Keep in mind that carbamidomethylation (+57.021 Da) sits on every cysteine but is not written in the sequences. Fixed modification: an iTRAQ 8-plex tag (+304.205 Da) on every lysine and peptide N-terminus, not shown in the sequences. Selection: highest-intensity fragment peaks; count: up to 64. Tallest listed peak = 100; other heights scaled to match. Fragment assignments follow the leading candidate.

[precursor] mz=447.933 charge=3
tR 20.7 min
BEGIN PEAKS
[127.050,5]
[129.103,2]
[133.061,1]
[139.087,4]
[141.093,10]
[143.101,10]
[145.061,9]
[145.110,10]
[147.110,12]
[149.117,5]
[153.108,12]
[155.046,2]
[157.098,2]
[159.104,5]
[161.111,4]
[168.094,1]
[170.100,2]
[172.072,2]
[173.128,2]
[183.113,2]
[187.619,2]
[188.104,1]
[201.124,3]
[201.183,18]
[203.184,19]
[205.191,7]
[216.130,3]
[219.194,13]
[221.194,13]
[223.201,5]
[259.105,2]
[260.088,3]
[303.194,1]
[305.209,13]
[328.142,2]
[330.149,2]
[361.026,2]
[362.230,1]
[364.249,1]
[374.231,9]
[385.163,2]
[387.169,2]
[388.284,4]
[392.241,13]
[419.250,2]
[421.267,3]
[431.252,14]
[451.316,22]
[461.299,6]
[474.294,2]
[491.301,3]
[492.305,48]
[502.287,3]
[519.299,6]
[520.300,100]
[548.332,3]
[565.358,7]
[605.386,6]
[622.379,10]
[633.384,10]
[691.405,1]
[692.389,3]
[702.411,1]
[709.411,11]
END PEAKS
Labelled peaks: [(451.32, "y1+"), (565.36, "y2+"), (622.38, "y3+"), (709.41, "y4+"), (392.24, "b1+"), (520.30, "b3+"), (633.38, "b4+"), (548.33, "y2-NH3+"), (691.41, "y4-H2O+"), (692.39, "y4-NH3+"), (431.25, "b2-H2O+"), (502.29, "b3-H2O+"), (702.41, "b5-H2O+"), (364.25, "a1+"), (421.27, "a2+"), (492.31, "a3+"), (605.39, "a4+"), (127.05, "int(SG-H2O)"), (145.06, "int(SG)"), (172.07, "int(GN)"), (173.13, "int(IS-CO)"), (183.11, "int(IS-H2O)"), (201.12, "int(IS)"), (259.11, "int(SGN)"), (305.21, "tag ion")]
Ranking:
  SGAISGNK | 0.99
Monoisotopic mass: 1340.7873 Da | Share of listed intensity explained: 58% | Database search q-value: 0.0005 | Observed mass: 1340.777 Da | Stretches of unproven order: G2-A3

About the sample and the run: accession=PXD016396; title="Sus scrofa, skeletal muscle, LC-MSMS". In terms of species, the sample is from Sus scrofa domesticus. Experimental condition: run type: fraction series; strain: Duroc x Landrace x Large White crossbred; material: longissimus dorsi skeletal muscle; multiplexed diets: control (1.31% lysine), lysine deficiency (0.83% lysine), lysine rescue, pooled reference; fraction: 12. Protein digestion was performed with trypsin. Acquired on Orbitrap Fusion with HCD.